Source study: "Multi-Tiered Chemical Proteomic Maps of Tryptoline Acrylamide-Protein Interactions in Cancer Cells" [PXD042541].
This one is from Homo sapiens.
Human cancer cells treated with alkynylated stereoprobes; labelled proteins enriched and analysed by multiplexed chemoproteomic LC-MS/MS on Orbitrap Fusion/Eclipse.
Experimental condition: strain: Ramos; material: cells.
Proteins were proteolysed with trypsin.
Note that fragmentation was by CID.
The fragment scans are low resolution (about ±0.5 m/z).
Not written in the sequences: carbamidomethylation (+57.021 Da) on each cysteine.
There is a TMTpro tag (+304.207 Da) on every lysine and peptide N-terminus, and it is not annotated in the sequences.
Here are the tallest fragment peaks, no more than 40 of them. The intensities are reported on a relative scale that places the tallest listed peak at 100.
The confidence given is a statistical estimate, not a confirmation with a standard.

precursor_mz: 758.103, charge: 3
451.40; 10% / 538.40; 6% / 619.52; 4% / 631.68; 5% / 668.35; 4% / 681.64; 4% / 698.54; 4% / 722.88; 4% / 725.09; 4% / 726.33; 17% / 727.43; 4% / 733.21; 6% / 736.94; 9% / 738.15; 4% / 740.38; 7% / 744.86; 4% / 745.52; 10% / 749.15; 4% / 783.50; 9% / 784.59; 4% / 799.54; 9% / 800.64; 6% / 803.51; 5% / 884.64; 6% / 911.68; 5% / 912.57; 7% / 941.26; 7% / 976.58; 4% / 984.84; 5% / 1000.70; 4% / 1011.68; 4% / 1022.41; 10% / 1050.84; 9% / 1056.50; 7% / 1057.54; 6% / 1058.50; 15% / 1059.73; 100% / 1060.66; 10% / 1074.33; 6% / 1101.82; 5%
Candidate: SLYDEVAAQGEVVRK
ID confidence: 99%
Next best: none in contention
Theoretical neutral mass: 2271.2720 Da
Explained intensity: 19%
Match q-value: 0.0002
Protein match: Bifunctional glutamate/proline--tRNA ligase (EPRS1, P07814)
Residues: 825-839
Order not shown by the fragments: L2-Y3, A7-R14
Peak assignments:
451.40; 10% = y1 / 538.40; 6% = unknown / 619.52; 4% = unknown / 631.68; 5% = y9++ / 668.35; 4% = b3 / 681.64; 4% = unknown / 698.54; 4% = unknown / 722.88; 4% = unknown / 725.09; 4% = unknown / 726.33; 17% = unknown / 727.43; 4% = unknown / 733.21; 6% = unknown / 736.94; 9% = unknown / 738.15; 4% = unknown / 740.38; 7% = unknown / 744.86; 4% = unknown / 745.52; 10% = y11++ / 749.15; 4% = unknown / 783.50; 9% = b4 / 784.59; 4% = b4 isotope / 799.54; 9% = unknown / 800.64; 6% = unknown / 803.51; 5% = unknown / 884.64; 6% = unknown / 911.68; 5% = b14++ / 912.57; 7% = b5 / 941.26; 7% = y14++ / 976.58; 4% = unknown / 984.84; 5% = unknown / 1000.70; 4% = unknown / 1011.68; 4% = b6 / 1022.41; 10% = unknown / 1050.84; 9% = unknown / 1056.50; 7% = unknown / 1057.54; 6% = unknown / 1058.50; 15% = unknown / 1059.73; 100% = unknown / 1060.66; 10% = unknown / 1074.33; 6% = unknown / 1101.82; 5% = unknown